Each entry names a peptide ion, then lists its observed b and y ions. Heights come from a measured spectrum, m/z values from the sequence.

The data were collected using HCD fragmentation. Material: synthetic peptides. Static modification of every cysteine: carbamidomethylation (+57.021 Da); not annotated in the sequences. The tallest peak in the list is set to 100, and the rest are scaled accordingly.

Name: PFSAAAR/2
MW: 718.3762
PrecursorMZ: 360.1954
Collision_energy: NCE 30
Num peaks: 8
175.12 46 y1
245.13 9 b2
246.16 7 y2
317.19 5 y3
332.16 3 b3
388.23 11 y4
475.26 100 y5
622.33 83 y6

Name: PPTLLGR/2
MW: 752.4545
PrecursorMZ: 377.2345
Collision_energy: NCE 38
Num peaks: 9
175.12 45 y1
195.11 8 b2
232.14 15 y2
296.16 3 b3
328.71 12 y6++
345.22 28 y3
458.31 46 y4
559.36 94 y5
656.41 100 y6

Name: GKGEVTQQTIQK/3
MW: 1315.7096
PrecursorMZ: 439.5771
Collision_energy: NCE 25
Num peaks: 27
147.11 34 y1
186.12 22 b2
236.13 3 b5++
243.15 2 b3
245.16 6 y4++
275.17 31 y2
286.66 30 b6++
309.18 5 y5++
350.68 11 b7++
372.19 28 b4
373.21 7 y6++
388.26 29 y3
414.71 5 b8++
423.74 9 y7++
465.24 5 b9++
471.26 90 b5
473.27 2 y8++
489.30 87 y4
572.30 37 b6
585.81 2 b11++
617.36 100 y5
700.36 19 b7
745.42 32 y6
828.42 6 b8
846.47 5 y7
929.47 4 b9
1042.55 3 b10

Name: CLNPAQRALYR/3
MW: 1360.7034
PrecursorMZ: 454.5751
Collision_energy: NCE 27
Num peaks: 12
175.12 3 y1
274.12 10 b2
338.18 1 y2
339.71 1 y5++
388.16 5 b3
403.74 1 y6++
439.25 3 y7++
451.27 1 y3
487.78 61 y8++
522.30 2 y4
544.80 100 y9++
601.34 18 y10++

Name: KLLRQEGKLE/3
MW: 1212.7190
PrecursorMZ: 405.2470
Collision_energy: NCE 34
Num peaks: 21
148.06 100 y1
242.19 4 b2
256.19 2 b4++
261.14 59 y2
355.27 2 b3
384.74 1 b6++
389.24 4 y3
413.25 65 b7++
430.24 7 y7++
446.26 8 y4
477.30 12 b8++
486.78 57 y8++
533.84 5 b9++
543.32 80 y9++
575.30 1 y5
703.36 1 y6
768.47 1 b6
825.49 42 b7
859.46 2 y7
953.59 2 b8
972.55 1 y8

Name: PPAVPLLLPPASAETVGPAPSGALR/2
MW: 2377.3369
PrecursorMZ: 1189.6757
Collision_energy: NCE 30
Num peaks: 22
175.12 2 y1
195.11 4 b2
266.15 25 b3
288.20 1 y2
365.22 100 b4
462.27 5 b5
575.36 11 b6
600.35 4 y6
688.44 29 b7
768.44 2 y8
789.42 22 y17++
801.52 54 b8
825.46 6 y9
898.58 1 b9
924.53 1 y10
1007.57 3 y21++
1025.57 3 y11
1225.65 1 y13
1312.69 1 y14
1480.78 7 y16
1577.83 87 y17
1690.91 10 y18

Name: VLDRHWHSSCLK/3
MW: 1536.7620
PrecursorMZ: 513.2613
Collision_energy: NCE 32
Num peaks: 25
147.11 50 y1
213.16 14 b2
260.20 12 y2
311.18 3 b5++
328.19 4 b3
366.18 36 y6++
420.23 9 y3
472.75 24 b7++
484.29 20 b4
507.26 51 y4
516.26 12 b8++
527.75 5 y8++
559.78 11 b9++
594.29 100 y5
605.80 20 y9++
621.35 56 b5
639.79 27 b10++
663.31 68 y10++
696.34 9 b11++
719.85 85 y11++
731.35 35 y6
807.43 36 b6
917.43 8 y7
944.48 5 b7
1054.49 5 y8

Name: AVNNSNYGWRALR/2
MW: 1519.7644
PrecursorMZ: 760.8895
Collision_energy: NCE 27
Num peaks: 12
171.11 10 b2
175.12 100 y1
285.16 6 b3
288.20 8 y2
359.24 12 y3
486.23 9 b5
518.28 6 y8++
561.79 9 y9++
618.82 11 y10++
673.83 8 b12++
675.84 29 y11++
1346.66 64 b12

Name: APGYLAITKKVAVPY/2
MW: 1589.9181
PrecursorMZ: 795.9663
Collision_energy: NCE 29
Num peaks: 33
169.10 3 b2
182.08 1 y1
226.12 4 b3
279.13 100 y2
378.20 4 y3
389.18 7 b4
449.24 1 y4
502.27 10 b5
522.32 1 b10++
548.31 1 y5
571.85 3 b11++
573.30 6 b6
601.88 1 y11++
607.37 5 b12++
656.90 20 b13++
676.40 1 y6
683.41 1 y12++
686.39 5 b7
705.43 2 b14++
711.92 1 y13++
760.45 2 y14++
787.43 2 b8
804.50 1 y7
905.55 2 y8
915.53 1 b9
1018.63 1 y9
1043.62 2 b10
1089.67 2 y10
1142.69 3 b11
1202.75 1 y11
1213.73 5 b12
1312.80 25 b13
1422.84 1 y13

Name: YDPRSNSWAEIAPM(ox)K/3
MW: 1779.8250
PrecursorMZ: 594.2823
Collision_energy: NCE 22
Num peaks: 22
147.11 23 y1
279.10 44 b2
288.16 8 y5++
352.69 7 y6++
388.20 13 y7++
391.20 59 y3
462.24 57 y4
481.24 8 y8++
503.72 33 b8++
539.24 37 b9++
575.32 79 y5
603.76 55 b10++
695.82 10 b12++
704.36 75 y6
744.35 13 b13++
751.87 100 y13++
775.40 75 y7
820.36 21 b7
961.48 9 y8
1006.44 8 b8
1077.47 10 b9
1206.52 9 b10

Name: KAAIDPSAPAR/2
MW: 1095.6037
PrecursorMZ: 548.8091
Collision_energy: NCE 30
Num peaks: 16
175.12 4 y1
200.14 6 b2
271.18 7 b3
299.67 2 y6++
343.21 3 y3
384.26 9 b4
414.25 2 y4
499.29 23 b5
501.28 2 y5
598.33 100 y6
713.36 26 y7
754.41 2 b8
826.44 11 y8
897.48 23 y9
922.50 1 b10
968.52 21 y10

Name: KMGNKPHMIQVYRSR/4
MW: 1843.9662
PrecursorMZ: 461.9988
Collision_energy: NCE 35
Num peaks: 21
175.12 26 y1
262.15 3 y2
397.21 6 b7++
397.21 6 y9+++
404.72 2 y6++
429.56 7 y10+++
431.21 2 b4
472.26 3 y11+++
510.28 2 y12+++
519.27 2 b9++
526.79 22 y8++
529.28 11 y13+++
572.96 39 y14+++
583.30 2 b10++
595.32 17 y9++
643.84 100 y10++
707.89 4 y11++
764.91 3 y12++
793.41 7 b7
793.42 7 y13++
1052.57 2 y8